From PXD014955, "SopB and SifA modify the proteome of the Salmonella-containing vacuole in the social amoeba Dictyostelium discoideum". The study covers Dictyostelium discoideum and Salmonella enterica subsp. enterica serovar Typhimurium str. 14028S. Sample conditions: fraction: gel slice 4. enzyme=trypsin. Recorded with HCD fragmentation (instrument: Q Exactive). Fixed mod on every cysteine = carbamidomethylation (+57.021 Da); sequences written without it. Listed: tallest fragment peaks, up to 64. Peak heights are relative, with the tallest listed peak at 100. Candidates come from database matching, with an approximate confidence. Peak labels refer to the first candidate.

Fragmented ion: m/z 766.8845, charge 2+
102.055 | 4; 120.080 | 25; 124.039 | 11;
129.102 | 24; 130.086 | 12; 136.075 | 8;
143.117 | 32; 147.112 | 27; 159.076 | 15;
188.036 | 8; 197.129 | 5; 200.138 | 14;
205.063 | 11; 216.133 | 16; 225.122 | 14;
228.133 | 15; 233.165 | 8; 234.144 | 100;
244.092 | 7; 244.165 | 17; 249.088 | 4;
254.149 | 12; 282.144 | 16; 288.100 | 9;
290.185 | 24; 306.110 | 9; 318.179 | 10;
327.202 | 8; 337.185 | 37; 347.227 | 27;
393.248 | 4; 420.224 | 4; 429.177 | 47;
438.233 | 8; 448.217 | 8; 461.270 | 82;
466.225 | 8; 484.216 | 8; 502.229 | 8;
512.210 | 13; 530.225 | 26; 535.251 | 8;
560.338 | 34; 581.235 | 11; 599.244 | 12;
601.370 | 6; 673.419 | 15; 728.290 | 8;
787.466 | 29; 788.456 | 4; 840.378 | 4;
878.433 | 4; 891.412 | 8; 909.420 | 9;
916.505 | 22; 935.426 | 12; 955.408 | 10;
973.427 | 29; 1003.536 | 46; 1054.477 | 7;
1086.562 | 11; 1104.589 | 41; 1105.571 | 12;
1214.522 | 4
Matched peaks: 147.112 (y1); 234.144 (y2); 347.227 (y3); 461.270 (y4); 560.338 (y5); 673.419 (y6); 787.466 (y7); 916.505 (y8); 1003.536 (y9); 1104.589 (y10); 225.122 (b2); 282.144 (b3); 429.177 (b4); 530.225 (b5); 973.427 (b9); 129.102 (y1-H2O); 130.086 (y1-NH3); 216.133 (y2-H2O); 466.225 (b5-CH4SO); 512.210 (b5-H2O); 599.244 (b6-H2O); 728.290 (b7-H2O); 955.408 (b9-H2O); 1054.477 (b10-H2O); 197.129 (a2); 254.149 (a3); 502.229 (a5); 200.138 (int. NL-CO); 205.063 (int. GM[+15.9949]); 228.133 (int. NL); 244.092 (int. EN); 249.088 (int. M[+15.9949]T); 288.100 (int. GM[+15.9949]T-H2O); 306.110 (int. GM[+15.9949]T); 327.202 (int. NLV); 102.055 (imm. E)
Proposed sequence: [-17.0265]-QLGM[+15.9949]TSENLVNISK (confidence 99%)
Modifications: cyclisation to pyroglutamate on the N-terminus and oxidation on M4 | Theoretical neutral mass: 1531.7552 Da | Error: -0.5 ppm | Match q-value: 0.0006 | Protein: Transketolase (tkt-1, Q556J0) | Position in protein: 647-660 | Precursor neutral mass: 1531.754 Da | Residues whose order the peaks leave open: Q1-L2